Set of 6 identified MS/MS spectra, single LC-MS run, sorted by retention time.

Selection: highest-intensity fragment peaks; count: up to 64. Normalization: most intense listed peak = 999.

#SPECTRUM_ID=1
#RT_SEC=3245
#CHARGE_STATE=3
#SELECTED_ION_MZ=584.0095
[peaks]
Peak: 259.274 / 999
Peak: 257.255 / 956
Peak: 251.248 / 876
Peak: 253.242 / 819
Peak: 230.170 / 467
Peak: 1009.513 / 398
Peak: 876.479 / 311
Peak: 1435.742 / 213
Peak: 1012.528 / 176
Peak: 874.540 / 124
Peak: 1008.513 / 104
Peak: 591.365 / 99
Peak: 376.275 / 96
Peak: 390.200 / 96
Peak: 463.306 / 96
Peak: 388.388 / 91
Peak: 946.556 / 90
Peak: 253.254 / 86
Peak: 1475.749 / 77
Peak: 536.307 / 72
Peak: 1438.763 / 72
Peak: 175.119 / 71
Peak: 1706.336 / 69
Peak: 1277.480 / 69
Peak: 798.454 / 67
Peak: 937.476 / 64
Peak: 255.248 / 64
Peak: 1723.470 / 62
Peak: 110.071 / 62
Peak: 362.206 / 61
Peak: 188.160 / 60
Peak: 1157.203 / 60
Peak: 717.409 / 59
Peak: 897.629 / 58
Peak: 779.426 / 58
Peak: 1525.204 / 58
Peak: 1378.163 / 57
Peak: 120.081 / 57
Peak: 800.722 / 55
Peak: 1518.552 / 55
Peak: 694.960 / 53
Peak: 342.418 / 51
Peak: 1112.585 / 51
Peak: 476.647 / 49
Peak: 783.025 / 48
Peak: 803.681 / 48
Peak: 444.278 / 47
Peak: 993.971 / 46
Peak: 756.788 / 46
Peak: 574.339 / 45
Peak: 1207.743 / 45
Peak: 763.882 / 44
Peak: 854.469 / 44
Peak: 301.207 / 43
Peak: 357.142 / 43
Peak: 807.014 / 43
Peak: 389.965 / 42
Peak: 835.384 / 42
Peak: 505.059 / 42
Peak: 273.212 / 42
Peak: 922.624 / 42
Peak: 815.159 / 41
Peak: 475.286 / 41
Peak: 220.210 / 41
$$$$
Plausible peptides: {"[TMT6plex]-AK[TMT6plex]SEPGMQSK[TMT6plex]": "90%"}
PTMs: a TMT 6/10/11-plex tag on the N-terminus, a TMT 6/10/11-plex tag on K2 and a TMT 6/10/11-plex tag on K10 | Molecular formula: C67[13C]12H135N16[15N]3O22S | Monoisotopic mass: 1749.0063 Da | Explained intensity: 16% | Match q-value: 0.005 | Neutral mass: 1749.007 Da
Identified fragments: [(376.28, "y1"), (463.31, "y2"), (591.37, "y3"), (779.43, "y5"), (876.48, "y6"), (301.21, "b1"), (874.54, "b4"), (574.34, "y3-NH3"), (273.21, "a1"), (230.17, "whole tag")]

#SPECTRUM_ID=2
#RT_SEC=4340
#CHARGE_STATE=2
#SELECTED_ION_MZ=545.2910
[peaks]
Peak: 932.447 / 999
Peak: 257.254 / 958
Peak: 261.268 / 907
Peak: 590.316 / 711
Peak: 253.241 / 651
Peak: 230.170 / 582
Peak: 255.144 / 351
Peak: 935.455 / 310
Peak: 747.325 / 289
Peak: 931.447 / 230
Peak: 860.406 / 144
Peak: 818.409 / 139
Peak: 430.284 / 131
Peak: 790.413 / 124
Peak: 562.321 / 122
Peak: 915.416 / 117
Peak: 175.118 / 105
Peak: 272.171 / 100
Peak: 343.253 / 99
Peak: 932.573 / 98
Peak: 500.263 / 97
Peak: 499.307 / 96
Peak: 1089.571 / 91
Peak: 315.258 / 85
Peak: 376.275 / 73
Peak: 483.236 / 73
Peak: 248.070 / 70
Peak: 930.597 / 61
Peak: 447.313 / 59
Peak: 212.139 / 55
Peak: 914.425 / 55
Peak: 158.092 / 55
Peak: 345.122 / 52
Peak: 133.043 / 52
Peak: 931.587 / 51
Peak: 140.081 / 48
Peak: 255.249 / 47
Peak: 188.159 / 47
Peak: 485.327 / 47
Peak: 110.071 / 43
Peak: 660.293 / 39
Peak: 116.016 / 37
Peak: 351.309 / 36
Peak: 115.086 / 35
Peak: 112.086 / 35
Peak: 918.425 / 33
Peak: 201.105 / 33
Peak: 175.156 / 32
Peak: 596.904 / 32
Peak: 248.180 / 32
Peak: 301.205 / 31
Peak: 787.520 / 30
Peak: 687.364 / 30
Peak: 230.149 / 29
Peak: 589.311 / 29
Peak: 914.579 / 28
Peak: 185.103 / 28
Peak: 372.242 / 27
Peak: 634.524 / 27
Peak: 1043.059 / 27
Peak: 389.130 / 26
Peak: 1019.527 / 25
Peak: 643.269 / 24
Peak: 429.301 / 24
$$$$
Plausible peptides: {"[TMT6plex]-ISC[Carbamidomethyl]PMPR": "99%"}
PTMs: a TMT 6/10/11-plex tag on the N-terminus and carbamidomethylation on C3 | Molecular formula: C43[13C]4H81N12[15N]O12S2 | Monoisotopic mass: 1088.5674 Da | Explained intensity: 37% | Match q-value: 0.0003 | Neutral mass: 1088.567 Da
Identified fragments: [(175.12, "y1"), (272.17, "y2"), (500.26, "y4"), (660.29, "y5"), (747.33, "y6"), (343.25, "b1"), (430.28, "b2"), (590.32, "b3"), (687.36, "b4"), (818.41, "b5"), (158.09, "y1-NH3"), (255.14, "y2-NH3"), (483.24, "y4-NH3"), (643.27, "y5-NH3"), (315.26, "a1"), (562.32, "a3"), (790.41, "a5"), (1089.57, "precursor"), (345.12, "SC[Carbamidomethyl]P internal"), (389.13, "C[Carbamidomethyl]PM internal"), (112.09, "immonium R-NH3"), (133.04, "immonium C(cam)"), (230.17, "whole tag")]

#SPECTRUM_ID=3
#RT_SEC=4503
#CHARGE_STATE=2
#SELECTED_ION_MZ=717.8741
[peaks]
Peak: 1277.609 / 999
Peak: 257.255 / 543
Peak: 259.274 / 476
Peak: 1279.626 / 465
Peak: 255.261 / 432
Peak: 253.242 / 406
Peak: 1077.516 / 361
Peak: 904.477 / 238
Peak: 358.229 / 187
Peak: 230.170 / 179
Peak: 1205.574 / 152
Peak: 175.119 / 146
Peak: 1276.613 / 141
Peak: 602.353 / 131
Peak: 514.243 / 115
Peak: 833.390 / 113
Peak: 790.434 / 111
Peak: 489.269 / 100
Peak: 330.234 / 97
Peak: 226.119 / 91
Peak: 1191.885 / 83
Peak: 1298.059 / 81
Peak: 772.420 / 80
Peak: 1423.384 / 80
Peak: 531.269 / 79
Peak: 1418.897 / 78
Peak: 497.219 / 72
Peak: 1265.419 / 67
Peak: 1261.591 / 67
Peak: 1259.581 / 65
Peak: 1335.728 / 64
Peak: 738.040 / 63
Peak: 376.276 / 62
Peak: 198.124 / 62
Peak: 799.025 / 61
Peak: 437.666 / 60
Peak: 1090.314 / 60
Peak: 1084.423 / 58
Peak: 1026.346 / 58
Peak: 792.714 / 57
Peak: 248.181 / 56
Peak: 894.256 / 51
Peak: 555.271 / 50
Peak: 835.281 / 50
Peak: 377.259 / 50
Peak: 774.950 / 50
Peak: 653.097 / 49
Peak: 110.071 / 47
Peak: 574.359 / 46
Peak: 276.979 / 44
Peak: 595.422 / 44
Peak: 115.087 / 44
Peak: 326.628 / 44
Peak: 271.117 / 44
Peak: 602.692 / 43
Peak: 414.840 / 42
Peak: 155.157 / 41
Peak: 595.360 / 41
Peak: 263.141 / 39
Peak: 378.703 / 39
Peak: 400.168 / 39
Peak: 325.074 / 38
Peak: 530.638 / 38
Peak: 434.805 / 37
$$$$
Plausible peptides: {"[TMT6plex]-QMITSNPQMR": "99%"}
PTMs: a TMT 6/10/11-plex tag on the N-terminus | Molecular formula: C56[13C]4H104N17[15N]O18S2 | Monoisotopic mass: 1433.7322 Da | Explained intensity: 25% | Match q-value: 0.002 | Neutral mass: 1433.734 Da
Identified fragments: [(175.12, "y1"), (531.27, "y4"), (833.39, "y7"), (1077.52, "y9"), (358.23, "b1"), (489.27, "b2"), (602.35, "b3"), (790.43, "b5"), (904.48, "b6"), (514.24, "y4-NH3"), (772.42, "b5-H2O"), (330.23, "a1"), (574.36, "a3"), (230.17, "whole tag")]

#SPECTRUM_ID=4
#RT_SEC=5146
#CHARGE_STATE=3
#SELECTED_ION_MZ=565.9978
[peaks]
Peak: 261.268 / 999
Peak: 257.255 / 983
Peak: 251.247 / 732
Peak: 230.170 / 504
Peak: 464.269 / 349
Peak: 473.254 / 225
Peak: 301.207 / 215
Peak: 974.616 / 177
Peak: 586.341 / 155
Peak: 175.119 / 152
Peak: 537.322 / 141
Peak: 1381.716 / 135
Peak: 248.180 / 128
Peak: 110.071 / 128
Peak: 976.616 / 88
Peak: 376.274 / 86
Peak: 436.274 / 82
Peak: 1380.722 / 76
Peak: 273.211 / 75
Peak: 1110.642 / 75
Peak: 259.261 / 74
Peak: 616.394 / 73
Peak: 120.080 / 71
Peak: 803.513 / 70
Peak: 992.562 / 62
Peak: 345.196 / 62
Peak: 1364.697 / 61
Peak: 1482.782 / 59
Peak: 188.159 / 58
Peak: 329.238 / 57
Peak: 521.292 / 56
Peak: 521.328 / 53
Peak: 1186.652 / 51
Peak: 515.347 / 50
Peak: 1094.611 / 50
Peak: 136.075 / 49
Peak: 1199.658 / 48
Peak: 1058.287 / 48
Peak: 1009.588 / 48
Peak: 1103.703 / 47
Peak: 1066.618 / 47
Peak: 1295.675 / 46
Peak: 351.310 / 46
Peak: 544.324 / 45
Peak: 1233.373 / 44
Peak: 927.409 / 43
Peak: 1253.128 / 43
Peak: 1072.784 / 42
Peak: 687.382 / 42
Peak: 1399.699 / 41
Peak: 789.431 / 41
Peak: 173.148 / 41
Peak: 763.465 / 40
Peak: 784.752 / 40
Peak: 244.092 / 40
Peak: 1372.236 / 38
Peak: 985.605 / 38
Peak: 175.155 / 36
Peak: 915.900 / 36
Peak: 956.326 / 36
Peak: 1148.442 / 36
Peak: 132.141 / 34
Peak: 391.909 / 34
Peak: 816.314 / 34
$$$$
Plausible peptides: {"[TMT6plex]-DQITTQFTK[TMT6plex]R": "90%"}
PTMs: a TMT 6/10/11-plex tag on the N-terminus and a TMT 6/10/11-plex tag on K9 | Molecular formula: C69[13C]8H128N18[15N]2O22 | Monoisotopic mass: 1694.9721 Da | Explained intensity: 20% | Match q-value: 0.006 | Neutral mass: 1694.972 Da
Identified fragments: [(175.12, "y1"), (1009.59, "y6"), (1110.64, "y7"), (345.20, "b1"), (473.25, "b2"), (586.34, "b3"), (687.38, "b4"), (515.35, "y2-NH3"), (616.39, "y3-NH3"), (763.47, "y4-NH3"), (992.56, "y6-NH3"), (120.08, "immonium F"), (230.17, "whole tag")]

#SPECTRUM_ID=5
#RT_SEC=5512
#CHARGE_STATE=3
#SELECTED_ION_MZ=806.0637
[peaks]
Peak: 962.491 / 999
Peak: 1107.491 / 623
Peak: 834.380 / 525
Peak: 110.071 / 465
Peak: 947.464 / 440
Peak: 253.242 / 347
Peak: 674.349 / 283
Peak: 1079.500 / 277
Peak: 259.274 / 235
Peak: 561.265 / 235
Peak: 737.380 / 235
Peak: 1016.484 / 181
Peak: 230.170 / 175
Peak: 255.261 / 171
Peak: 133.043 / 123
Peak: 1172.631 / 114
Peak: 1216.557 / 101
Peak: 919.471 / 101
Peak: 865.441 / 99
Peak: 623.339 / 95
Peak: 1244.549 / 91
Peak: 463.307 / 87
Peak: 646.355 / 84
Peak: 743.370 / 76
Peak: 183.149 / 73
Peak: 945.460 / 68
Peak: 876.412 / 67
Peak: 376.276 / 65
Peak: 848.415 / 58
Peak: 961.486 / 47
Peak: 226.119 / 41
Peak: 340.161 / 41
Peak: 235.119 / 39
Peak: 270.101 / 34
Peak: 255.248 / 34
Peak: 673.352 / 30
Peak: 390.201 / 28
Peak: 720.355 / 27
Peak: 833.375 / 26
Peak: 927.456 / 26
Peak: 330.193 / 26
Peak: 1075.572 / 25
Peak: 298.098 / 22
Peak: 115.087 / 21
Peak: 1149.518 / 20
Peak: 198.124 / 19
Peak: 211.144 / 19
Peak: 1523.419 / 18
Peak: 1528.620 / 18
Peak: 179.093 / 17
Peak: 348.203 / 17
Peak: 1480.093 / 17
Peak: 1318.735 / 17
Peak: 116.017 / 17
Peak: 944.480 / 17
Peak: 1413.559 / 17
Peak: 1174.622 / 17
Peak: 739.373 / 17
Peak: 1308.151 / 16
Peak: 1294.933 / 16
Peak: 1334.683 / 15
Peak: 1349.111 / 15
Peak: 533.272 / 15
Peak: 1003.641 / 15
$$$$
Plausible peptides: {"[TMT6plex]-C[Carbamidomethyl]GNIC[Carbamidomethyl]LC[Carbamidomethyl]HPIPQNC[Carbamidomethyl]SK[TMT6plex]": "99%"}
PTMs: a TMT 6/10/11-plex tag on the N-terminus, carbamidomethylation on C1, carbamidomethylation on C5, carbamidomethylation on C7, carbamidomethylation on C14 and a TMT 6/10/11-plex tag on K16 | Molecular formula: C94[13C]8H168N28[15N]2O29S4 | Monoisotopic mass: 2415.1685 Da | Explained intensity: 79% | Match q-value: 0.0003 | Neutral mass: 2415.169 Da
Identified fragments: [(376.28, "y1"), (463.31, "y2"), (623.34, "y3"), (737.38, "y4"), (865.44, "y5"), (962.49, "y6"), (1075.57, "y7"), (1172.63, "y8"), (390.20, "b1"), (561.27, "b3"), (674.35, "b4"), (834.38, "b5"), (947.46, "b6"), (1107.49, "b7"), (1244.55, "b8"), (720.36, "y4-NH3"), (848.42, "y5-NH3"), (944.48, "y6-H2O"), (945.46, "y6-NH3"), (533.27, "a3"), (646.36, "a4"), (919.47, "a6"), (1079.50, "a7"), (1216.56, "a8"), (183.15, "PI-CO internal"), (198.12, "PQ-CO internal"), (211.14, "PI internal"), (226.12, "PQ internal"), (235.12, "HP internal"), (270.10, "C[Carbamidomethyl]H-CO internal"), (298.10, "C[Carbamidomethyl]H internal"), (340.16, "PQN internal"), (348.20, "HPI internal"), (110.07, "immonium H"), (133.04, "immonium C(cam)"), (230.17, "whole tag")]

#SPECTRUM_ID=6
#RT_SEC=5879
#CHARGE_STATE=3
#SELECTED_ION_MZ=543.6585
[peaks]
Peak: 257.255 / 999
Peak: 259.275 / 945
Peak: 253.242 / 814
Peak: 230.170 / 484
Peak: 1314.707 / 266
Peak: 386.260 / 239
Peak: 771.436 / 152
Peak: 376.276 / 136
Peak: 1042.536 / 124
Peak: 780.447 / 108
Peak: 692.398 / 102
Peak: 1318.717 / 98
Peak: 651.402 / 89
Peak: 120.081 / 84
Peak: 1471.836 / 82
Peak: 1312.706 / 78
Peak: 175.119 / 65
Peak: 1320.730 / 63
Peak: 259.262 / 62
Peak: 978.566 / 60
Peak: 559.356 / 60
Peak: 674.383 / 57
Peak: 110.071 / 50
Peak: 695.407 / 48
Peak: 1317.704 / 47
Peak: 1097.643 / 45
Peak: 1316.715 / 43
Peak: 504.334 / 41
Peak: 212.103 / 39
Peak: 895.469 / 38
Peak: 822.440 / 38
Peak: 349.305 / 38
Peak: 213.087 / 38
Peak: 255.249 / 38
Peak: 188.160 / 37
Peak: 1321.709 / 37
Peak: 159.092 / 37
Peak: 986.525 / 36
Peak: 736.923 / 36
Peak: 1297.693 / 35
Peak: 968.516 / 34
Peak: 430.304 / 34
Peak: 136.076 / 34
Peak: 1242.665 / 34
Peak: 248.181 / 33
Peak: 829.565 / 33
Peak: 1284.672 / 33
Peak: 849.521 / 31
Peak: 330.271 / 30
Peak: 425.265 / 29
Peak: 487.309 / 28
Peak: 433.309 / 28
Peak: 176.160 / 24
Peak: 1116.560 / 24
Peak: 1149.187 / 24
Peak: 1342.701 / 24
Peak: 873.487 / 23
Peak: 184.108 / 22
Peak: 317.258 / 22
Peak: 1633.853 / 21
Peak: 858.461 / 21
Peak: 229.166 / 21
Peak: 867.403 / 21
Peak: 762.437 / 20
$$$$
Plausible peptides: {"[TMT6plex]-K[TMT6plex]FDEFQK[TMT6plex]": "90%"}
PTMs: a TMT 6/10/11-plex tag on the N-terminus, a TMT 6/10/11-plex tag on K1 and a TMT 6/10/11-plex tag on K7 | Molecular formula: C68[13C]12H124N13[15N]3O19 | Monoisotopic mass: 1627.9542 Da | Explained intensity: 19% | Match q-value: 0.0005 | Neutral mass: 1627.954 Da
Identified fragments: [(376.28, "y1"), (504.33, "y2"), (651.40, "y3"), (780.45, "y4"), (895.47, "y5"), (1042.54, "y6"), (849.52, "b3"), (425.27, "b3²⁺"), (978.57, "b4"), (487.31, "y2-NH3"), (762.44, "y4-H2O"), (120.08, "immonium F"), (230.17, "whole tag")]

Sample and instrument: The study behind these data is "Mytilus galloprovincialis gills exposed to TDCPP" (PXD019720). The biological source of the sample is Mytilus galloprovincialis. Proteolysis: trypsin. The mass spectrometer used for acquisition was LTQ Orbitrap Elite.